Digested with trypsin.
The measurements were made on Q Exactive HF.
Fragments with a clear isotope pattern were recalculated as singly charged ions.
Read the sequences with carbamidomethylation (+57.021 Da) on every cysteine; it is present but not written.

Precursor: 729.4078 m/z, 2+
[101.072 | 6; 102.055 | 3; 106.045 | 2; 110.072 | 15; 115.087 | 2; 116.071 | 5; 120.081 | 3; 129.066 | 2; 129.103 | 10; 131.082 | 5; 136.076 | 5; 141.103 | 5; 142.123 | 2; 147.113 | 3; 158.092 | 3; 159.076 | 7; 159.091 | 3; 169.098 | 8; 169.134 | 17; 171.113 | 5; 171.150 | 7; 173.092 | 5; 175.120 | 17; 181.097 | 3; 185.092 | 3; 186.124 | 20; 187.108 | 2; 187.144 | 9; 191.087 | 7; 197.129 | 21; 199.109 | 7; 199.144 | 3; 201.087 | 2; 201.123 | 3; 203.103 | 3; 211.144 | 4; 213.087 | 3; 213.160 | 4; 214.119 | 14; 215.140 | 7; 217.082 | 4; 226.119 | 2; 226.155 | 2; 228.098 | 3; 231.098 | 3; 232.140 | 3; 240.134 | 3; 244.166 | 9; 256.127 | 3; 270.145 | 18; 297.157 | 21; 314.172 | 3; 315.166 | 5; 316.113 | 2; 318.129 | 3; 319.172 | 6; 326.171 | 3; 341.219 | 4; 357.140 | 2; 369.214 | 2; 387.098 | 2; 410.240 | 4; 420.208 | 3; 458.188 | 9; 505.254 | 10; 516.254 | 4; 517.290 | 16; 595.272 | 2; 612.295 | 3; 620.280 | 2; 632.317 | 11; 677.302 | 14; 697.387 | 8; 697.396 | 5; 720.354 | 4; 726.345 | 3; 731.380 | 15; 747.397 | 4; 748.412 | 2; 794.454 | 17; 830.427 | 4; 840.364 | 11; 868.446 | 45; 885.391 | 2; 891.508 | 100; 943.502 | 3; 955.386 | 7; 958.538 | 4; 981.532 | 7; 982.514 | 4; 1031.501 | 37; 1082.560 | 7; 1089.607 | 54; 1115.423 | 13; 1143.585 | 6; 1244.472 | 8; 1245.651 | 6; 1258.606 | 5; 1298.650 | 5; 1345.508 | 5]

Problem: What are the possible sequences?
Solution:
#1 TAPVPTPPPPLQSR (confidence 99%)

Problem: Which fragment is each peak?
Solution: 101.072 = Imm-Q, 158.092 = y_1-NH3, 173.092 = b_2, 175.120 = y_1, 270.145 = b_3, 341.219 = a_4, 369.214 = b_4, 697.396 = y_6, 794.454 = y_7, 891.508 = y_8, 1089.607 = y_10